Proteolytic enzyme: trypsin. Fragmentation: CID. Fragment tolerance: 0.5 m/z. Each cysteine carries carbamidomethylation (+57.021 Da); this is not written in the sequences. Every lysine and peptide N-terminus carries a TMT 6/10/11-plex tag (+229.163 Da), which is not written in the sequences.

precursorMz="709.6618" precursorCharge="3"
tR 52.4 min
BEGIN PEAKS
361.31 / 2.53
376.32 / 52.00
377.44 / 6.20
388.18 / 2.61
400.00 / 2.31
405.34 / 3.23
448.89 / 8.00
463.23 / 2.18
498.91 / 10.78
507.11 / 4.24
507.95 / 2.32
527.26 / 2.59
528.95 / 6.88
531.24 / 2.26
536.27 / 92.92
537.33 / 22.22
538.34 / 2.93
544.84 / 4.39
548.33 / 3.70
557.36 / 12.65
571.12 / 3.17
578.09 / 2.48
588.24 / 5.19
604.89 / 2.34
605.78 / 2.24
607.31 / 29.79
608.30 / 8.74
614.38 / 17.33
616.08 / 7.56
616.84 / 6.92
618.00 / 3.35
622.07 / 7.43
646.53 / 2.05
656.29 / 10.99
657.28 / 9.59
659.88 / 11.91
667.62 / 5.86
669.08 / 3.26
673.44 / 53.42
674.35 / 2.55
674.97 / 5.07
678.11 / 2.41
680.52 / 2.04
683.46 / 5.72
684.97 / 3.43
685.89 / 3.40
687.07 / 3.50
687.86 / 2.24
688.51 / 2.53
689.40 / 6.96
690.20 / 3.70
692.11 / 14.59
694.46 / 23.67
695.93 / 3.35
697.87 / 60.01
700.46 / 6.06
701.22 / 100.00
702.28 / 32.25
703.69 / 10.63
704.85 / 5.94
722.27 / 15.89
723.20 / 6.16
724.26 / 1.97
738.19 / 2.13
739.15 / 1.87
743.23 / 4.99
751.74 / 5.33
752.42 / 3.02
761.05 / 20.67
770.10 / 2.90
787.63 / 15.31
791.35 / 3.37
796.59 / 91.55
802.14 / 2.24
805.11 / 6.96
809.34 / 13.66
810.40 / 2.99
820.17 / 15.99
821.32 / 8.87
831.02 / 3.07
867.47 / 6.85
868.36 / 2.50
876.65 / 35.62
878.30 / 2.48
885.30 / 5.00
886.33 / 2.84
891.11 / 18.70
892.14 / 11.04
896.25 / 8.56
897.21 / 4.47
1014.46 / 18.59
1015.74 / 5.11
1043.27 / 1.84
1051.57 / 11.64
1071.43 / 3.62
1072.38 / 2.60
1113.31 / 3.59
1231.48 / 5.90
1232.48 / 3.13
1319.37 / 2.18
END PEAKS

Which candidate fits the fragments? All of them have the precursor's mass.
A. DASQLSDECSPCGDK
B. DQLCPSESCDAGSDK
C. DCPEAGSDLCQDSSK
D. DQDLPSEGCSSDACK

Answer: D, DQDLPSEGCSSDACK. b and y ions with a match: 6 for A, 4 for B, 4 for C and 21 for D.

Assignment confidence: 99%
Matched peaks: y1 = 376.32, y2 = 536.27, y3 = 607.31, y4 = 722.27, y5 = 809.34, y6++ = 448.89, y8++ = 557.36, b3 = 588.24, b4 = 701.22, b7 = 1014.46, b8 = 1071.43, b9 = 1231.48, b10++ = 659.88, b12++ = 761.05, b13++ = 796.59, b14++ = 876.65, y5-H2O = 791.35, y10-H2O++ = 656.29, b7-H2O++ = 498.91, b11-H2O++ = 694.46, y1 M+1 = 377.44, y2 M+1 = 537.33, y3 M+1 = 608.30, b4 M+1 = 702.28, y4 M+1 = 723.20, y5 M+1 = 810.40, b8 M+1 = 1072.38, b9 M+1 = 1232.48